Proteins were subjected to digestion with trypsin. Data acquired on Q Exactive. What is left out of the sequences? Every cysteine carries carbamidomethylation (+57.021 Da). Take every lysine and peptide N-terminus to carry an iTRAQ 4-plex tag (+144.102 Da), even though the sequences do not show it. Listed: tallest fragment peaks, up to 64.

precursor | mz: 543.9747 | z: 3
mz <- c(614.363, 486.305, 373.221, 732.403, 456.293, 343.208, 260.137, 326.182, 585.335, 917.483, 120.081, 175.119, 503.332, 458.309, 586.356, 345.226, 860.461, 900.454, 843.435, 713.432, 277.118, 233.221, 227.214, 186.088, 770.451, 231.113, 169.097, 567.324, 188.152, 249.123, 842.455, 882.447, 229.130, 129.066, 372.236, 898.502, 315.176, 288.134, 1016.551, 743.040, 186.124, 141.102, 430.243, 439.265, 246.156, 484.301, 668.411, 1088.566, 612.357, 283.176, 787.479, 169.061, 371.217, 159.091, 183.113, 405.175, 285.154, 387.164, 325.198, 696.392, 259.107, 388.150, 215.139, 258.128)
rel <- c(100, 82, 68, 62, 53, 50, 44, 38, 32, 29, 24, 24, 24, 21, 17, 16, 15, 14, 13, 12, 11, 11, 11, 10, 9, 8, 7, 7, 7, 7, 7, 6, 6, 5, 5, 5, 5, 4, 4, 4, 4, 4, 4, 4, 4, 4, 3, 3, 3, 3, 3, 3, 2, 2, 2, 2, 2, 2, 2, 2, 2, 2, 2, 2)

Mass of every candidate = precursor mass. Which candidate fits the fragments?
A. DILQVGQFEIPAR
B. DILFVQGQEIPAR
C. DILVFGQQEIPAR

Pick A, DILQVGQFEIPAR. Number of matched b and y ions: 15 for A, 8 for B and 8 for C.

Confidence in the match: 99%
Annotation: 614.363 b4, 486.305 b3, 373.221 b2, 732.403 y6, 456.293 y4, 343.208 y3, 260.137 b1, 326.182 y3-17, 585.335 y5, 917.483 y8, 120.081 imm F, 175.119 y1, 458.309 a3, 345.226 a2, 860.461 y7, 900.454 y8-17, 843.435 y7-17, 713.432 b5, 277.118 int. FE, 186.088 int. GQ, 770.451 b6, 169.097 int. PA, 567.324 y5-18, 249.123 int. FE-28, 842.455 y7-18, 229.130 y2-17, 1016.551 y9, 141.102 int. PA-28, 439.265 y4-17, 246.156 y2, 405.175 int. QFE, 285.154 int. QVG, 387.164 int. QFE-18, 325.198 y3-18, 259.107 int. FE-18